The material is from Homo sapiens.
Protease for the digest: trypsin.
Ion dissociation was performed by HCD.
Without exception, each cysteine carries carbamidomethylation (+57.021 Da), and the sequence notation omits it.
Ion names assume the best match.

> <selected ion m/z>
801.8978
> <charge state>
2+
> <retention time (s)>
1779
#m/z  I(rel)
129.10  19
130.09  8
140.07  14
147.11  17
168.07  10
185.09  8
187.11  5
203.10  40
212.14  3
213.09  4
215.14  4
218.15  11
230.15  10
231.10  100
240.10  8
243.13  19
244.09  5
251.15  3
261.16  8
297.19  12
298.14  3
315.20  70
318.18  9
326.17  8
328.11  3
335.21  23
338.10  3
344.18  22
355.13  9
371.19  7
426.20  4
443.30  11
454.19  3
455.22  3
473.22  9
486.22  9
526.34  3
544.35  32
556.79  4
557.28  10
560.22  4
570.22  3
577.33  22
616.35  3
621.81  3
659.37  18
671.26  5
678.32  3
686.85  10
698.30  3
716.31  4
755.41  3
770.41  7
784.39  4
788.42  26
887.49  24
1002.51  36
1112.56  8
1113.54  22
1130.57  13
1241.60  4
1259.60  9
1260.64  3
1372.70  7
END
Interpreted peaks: 231.10 b2 | 315.20 y3 | 203.10 a2 | 1002.51 y9 | 544.35 y5 | 788.42 y7 | 887.49 y8 | 344.18 b3 | 1113.54 y10-NH3 | 129.10 y1-H2O | 243.13 internal EL | 659.37 y6 | 147.11 y1 | 1130.57 y10 | 297.19 y3-H2O | 218.15 y2 | 443.30 y4 | 557.28 y10-NH3++ | 230.15 internal TK | 686.85 y12++ | 473.22 b4 | 1259.60 y11 | 486.22 internal LQ(deam)QD | 1112.56 y10-H2O | 326.17 b3-H2O | 130.09 y1-NH3 | 371.19 internal LQ(deam)Q | 1372.70 y12 | 770.41 y7-H2O | 244.09 internal QD | 716.31 b6 | 215.14 internal EL-CO | 1241.60 y11-H2O | 213.09 b2-H2O | 556.79 y10-H2O++ | 455.22 b4-H2O | 698.30 b6-H2O | 526.34 y5-H2O | 212.14 internal TK-H2O
Suggested sequence: TELQ(deam)QDVEDTKPAK
Assignment confidence: 0.99
PTMs: deamidation on Q4 | Elemental formula: C67H111N17O28 | Calculated mass: 1601.7784 Da | Share of listed intensity explained: 79% | Cleavages seen: 12 of 13 | Source protein: GRAM domain-containing protein 2B (GRAMD2B, Q96HH9) | Position in protein: 2-15 | Species: Homo sapiens | Order taken from the database: T1-E2